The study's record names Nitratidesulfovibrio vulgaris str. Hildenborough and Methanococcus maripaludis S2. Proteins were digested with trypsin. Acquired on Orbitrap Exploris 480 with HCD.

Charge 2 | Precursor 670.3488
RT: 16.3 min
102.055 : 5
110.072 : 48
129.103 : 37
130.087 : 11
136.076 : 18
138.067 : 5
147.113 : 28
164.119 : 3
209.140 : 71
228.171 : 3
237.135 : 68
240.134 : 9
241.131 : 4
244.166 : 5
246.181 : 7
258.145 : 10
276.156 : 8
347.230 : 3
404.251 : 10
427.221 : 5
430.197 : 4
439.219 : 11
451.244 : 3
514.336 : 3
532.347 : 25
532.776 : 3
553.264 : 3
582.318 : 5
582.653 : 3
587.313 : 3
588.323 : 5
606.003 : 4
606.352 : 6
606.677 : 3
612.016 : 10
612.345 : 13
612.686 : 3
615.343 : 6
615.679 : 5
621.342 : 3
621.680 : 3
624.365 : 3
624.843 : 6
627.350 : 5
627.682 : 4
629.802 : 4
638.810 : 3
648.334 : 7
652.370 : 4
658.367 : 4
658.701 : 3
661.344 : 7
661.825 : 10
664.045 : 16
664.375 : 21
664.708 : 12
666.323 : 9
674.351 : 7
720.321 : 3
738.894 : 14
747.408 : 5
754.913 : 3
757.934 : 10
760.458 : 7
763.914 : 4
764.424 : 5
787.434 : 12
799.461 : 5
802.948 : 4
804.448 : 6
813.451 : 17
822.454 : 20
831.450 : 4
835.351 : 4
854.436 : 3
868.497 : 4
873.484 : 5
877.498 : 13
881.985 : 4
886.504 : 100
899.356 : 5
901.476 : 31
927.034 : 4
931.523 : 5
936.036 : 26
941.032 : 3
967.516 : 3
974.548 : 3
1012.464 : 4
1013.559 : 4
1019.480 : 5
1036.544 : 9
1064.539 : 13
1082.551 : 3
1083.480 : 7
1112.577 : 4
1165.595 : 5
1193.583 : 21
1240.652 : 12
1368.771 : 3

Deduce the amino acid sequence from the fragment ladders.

The neutral mass of the precursor (m/z 670.3488, 2+) is 1338.683 Da.

y ladder, read from the C-terminal end, beginning with water plus a proton (19.018):
y1 147.113: +128.095 = K
y2 276.156: +129.043 = E
y3 439.219: +163.063 = Y
y4 553.264: +114.045 = N
y(n) 854.436: +301.172 = a gap, not read here
y(n) 967.516: +113.080 = L/I
y(n) 1082.551: +115.035 = D
From: last y ion; to: whole peptide (MH+); difference: 257.14 = a gap (could be E + K, or R + T, in either order)

b ladder from the N-terminus, baseline proton = 1.007:
b(n) 587.313: +586.306 = a gap, not read here
b(n) 674.351: +87.038 = S
b(n) 787.434: +113.083 = L/I
b(n) 901.476: +114.042 = N
b(n) 1064.539: +163.063 = Y
b(n) 1193.583: +129.044 = E
Mass difference, last b ion to MH+ minus H2O: 128.10 = K

Across the two ladders, b 587.313 to the complement of y 854.436: 101.05 = T

Together the steps give [257.14]DLTSLNYEK, with each open stretch written as its mass. I and L are not distinguished.

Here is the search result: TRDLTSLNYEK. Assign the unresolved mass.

Gap 257.14 -> TR (257.149)
Calculated mass 1338.678 Da; observed 1338.683 Da.

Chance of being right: 99%
Assignments: [(102.06, "immonium E"), (129.10, "y1-H2O"), (130.09, "y1-NH3"), (136.08, "immonium Y"), (147.11, "y1"), (241.13, "b2-NH3"), (258.15, "y2-H2O"), (276.16, "y2"), (439.22, "y3"), (451.24, "b8^2"), (532.78, "b9^2"), (553.26, "y4"), (587.31, "b5"), (648.33, "y5-H2O"), (661.34, "p-H2O^2"), (661.83, "p-NH3^2"), (674.35, "b6"), (787.43, "b7"), (854.44, "y7"), (873.48, "a8"), (901.48, "b8"), (967.52, "y8"), (1036.54, "a9"), (1064.54, "b9"), (1082.55, "y9"), (1165.60, "a10"), (1193.58, "b10")]
Apparently also in the isolation window: HVKEGDVLRVDLDKGTVK, charge 3, m/z 670.05; its peaks: b2 237.14, y2 246.18, y3 347.23, y4 404.25, y5 532.35, b6 666.32, y7 760.46